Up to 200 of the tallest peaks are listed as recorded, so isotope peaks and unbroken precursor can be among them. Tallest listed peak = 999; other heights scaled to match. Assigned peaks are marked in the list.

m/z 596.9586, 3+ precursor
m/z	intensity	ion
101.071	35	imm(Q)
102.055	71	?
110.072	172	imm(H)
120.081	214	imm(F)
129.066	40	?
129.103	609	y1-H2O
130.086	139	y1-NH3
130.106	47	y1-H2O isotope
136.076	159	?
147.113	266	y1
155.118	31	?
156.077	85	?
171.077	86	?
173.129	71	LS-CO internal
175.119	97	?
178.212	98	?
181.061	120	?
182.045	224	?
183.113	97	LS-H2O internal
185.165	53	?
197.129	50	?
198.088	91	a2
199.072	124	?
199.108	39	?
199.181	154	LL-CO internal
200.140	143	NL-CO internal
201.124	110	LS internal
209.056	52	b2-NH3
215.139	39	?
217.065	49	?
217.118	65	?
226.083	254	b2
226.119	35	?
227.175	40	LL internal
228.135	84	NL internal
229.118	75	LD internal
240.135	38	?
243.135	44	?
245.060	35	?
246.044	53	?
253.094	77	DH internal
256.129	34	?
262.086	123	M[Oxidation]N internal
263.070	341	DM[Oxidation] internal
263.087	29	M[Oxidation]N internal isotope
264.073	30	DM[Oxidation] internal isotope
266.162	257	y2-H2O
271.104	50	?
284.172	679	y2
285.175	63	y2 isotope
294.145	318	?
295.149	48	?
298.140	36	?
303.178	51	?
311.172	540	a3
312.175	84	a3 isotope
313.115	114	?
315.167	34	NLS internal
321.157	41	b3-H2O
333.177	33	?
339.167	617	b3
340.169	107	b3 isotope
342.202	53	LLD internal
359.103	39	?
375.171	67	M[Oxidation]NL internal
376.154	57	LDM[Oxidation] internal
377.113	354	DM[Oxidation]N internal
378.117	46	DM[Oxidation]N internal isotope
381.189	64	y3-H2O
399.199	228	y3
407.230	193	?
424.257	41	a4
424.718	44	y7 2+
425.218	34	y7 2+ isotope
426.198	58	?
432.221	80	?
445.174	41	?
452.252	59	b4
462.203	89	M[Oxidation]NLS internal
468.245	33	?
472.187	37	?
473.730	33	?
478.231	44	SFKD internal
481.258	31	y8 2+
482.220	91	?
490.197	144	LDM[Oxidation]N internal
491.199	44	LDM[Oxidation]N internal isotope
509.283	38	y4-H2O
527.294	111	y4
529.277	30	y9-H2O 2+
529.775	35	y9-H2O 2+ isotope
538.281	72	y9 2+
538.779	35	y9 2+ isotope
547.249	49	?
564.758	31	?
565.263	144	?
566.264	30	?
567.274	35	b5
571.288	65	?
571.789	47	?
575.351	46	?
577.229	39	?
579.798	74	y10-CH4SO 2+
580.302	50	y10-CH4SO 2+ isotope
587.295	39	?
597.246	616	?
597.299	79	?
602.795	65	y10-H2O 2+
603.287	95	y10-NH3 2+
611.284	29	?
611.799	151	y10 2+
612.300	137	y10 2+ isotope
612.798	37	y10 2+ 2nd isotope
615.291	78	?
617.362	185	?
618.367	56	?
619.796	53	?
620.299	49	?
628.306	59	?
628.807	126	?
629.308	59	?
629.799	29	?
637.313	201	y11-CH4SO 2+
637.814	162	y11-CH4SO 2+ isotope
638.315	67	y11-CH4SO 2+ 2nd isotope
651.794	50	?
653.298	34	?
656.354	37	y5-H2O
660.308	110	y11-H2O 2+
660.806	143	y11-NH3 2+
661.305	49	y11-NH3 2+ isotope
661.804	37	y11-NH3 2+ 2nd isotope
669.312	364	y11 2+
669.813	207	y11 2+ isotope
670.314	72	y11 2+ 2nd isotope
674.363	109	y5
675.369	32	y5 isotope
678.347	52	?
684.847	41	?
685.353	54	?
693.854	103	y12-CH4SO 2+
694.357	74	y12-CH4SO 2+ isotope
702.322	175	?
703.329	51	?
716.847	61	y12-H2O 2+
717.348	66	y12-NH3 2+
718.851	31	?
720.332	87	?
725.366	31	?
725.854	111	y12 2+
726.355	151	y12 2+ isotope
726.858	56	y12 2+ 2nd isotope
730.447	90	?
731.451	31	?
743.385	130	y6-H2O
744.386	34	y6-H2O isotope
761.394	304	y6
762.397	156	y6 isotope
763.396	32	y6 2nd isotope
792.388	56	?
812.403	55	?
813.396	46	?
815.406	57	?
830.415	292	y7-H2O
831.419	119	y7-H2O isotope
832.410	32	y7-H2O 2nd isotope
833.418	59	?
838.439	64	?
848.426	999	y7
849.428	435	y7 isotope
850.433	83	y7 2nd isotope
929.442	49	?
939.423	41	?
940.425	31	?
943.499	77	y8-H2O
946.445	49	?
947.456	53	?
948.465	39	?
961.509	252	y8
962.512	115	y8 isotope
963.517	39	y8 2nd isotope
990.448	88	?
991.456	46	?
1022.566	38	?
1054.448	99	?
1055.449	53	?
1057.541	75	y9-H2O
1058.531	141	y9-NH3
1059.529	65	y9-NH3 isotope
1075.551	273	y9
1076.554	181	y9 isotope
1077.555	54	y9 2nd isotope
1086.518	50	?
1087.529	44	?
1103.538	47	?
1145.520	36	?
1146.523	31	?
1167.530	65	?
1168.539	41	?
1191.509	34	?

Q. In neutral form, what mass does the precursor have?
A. From (m/z − 1.00728) × 3 we get 1787.854 Da.

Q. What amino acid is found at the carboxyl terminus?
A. Lysine [K].

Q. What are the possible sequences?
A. {"[Gln->pyro-Glu]-QNLLDM[Oxidation]NLSSFKDHK": "99%"}